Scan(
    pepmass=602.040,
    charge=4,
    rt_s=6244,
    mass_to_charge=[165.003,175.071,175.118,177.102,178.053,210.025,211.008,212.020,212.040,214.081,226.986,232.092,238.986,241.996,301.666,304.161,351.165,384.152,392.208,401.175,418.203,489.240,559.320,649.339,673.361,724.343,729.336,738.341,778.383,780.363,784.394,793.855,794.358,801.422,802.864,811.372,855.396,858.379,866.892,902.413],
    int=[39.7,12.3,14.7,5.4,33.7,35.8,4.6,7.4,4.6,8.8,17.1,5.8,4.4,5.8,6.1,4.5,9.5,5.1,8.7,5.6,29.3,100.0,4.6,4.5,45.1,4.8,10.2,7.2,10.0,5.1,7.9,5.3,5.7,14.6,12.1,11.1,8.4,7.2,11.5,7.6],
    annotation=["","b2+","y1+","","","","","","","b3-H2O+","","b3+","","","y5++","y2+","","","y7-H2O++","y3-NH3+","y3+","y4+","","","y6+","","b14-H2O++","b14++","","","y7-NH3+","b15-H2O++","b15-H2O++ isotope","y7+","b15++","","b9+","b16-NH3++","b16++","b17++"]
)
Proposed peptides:
  SSGFSGKGFKFDETEQALANER, probability 99%
Modified residues: none
Elemental formula: C104H157N29O37
Calculated monoisotopic mass: 2404.1295 Da
Bonds covered: 11 of 21
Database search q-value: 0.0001
Precursor neutral mass: 2404.131 Da

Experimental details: Species listed for the study: Homo sapiens and Mus musculus. Protease: trypsin. Note that the instrument was Q Exactive.